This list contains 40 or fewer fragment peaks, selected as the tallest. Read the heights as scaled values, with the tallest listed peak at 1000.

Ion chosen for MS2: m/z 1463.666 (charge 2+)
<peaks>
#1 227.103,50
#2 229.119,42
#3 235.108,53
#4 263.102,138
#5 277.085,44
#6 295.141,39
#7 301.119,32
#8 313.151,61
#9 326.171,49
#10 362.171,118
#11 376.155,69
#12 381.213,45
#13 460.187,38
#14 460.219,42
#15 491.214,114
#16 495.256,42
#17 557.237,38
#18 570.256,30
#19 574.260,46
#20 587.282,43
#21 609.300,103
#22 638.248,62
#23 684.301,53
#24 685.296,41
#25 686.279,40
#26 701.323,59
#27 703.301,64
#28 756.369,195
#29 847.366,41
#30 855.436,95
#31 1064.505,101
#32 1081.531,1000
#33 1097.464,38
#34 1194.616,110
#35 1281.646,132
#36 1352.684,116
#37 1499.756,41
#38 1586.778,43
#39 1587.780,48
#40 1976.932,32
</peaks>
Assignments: {"internal PE": 227.103, "internal VE": 229.119, "a2": 235.108, "b2": 263.102, "internal EM[Oxidation]": 277.085, "internal PSQ-H2O": 295.141, "internal PSQ": 313.151, "internal PEV": 326.171, "b3": 362.171, "internal VEM[Oxidation]": 376.155, "y3": 381.213, "internal M[Oxidation]PSQ": 460.187, "internal PSQF": 460.219, "b4": 491.214, "y4": 495.256, "internal PSQFN": 574.260, "internal PEVFN": 587.282, "y5": 609.300, "b5": 638.248, "internal PEVFNN": 701.323, "internal PSQFNE": 703.301, "y6": 756.369, "y7": 855.436, "y9-NH3": 1064.505, "y9": 1081.531, "b9": 1097.464, "y10": 1194.616, "y11": 1281.646, "y12": 1352.684, "y13": 1499.756, "y14": 1586.778, "y14+i": 1587.780, "y17": 1976.932}
Proposed peptide: DFVEM[Oxidation]PSQFNESFASIPEVFNNYAK (99%)
Modifications: oxidation on M5 | Bond coverage: 17 of 24 | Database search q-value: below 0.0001 | Precursor neutral mass: 2925.317 Da | Residues whose order the peaks leave open: D1-F2, P6-Q8, N10-E11, P17-E18, Y23-K25

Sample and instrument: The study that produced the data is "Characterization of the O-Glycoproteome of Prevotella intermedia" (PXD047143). Origin (species): Prevotella intermedia ATCC 25611 = DSM 20706. Sample details: strain: ATCC 25611. enzyme=trypsin. The instrument in this experiment was Orbitrap Fusion Lumos.